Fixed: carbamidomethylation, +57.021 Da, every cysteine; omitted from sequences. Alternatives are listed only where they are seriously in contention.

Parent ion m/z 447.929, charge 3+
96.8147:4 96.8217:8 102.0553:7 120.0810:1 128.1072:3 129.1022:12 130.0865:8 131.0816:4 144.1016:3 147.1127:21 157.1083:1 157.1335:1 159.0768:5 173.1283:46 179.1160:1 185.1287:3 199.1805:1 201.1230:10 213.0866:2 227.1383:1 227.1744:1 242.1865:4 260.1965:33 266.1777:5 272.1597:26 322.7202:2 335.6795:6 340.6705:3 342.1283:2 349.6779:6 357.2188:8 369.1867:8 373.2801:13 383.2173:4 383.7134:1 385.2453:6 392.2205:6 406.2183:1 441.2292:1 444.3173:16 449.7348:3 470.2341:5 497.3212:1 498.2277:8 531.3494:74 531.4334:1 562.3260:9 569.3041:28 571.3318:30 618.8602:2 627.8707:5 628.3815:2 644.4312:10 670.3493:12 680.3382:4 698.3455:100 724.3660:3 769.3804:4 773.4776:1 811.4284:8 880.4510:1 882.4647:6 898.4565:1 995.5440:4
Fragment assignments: 147.11 [y1 +K]; 260.20 [y2 +L]; 373.28 [y3 +I]; 444.32 [y4 +A]; 531.35 [y5 +S]; 266.18 [y5^2+]; 644.43 [y6 +I]; 322.72 [y6^2+]; 773.48 [y7 +E]; 571.33 [y10^2+ +RPD]; 627.87 [y11^2+ +I]; 201.12 [b2 +SI]; 179.12 [b3^2+ +R]; 569.30 [b5 +PD]; 698.35 [b6 +E]; 349.68 [b6^2+]; 811.43 [b7 +I]; 406.22 [b7^2+]; 898.46 [b8 +S]; 449.73 [b8^2+]; 129.10 [y1-H2O]; 130.09 [y1-NH3]; 242.19 [y2-H2O]; 562.33 [y10-H2O^2+]; 680.34 [b6-H2O]; 340.67 [b6-H2O^2+]; 880.45 [b8-H2O]; 173.13 [a2]; 670.35 [a6]; 131.08 [internal SA-CO]; 157.13 [internal AI-CO]; 159.08 [internal SA]; 185.13 [internal AI]; 199.18 [internal IL-CO]; 213.09 [internal PD]; 227.17 [internal IL]; 272.16 [internal ISA]; 342.13 [internal PDE]; 369.19 [internal RPD]; 385.25 [internal ISAI]; 498.23 [internal RPDE]; 102.06 [imm. E]
Interpretation: SIRPDEISAILK
Conf.: 99%
Chemical formula: C59H104N16O19 | Calculated mass: 1340.7664 Da | Intensity explained: 88%

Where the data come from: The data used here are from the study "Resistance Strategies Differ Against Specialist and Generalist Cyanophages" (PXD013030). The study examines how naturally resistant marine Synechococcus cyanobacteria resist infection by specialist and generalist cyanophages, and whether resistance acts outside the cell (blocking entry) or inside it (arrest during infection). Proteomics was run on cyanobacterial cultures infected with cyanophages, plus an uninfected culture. Recorded for this sample: organism: Synechococcus; treatment: cyanophage infection. Digested with trypsin. The mass spectrometer used was Q Exactive, with HCD as the fragmentation method.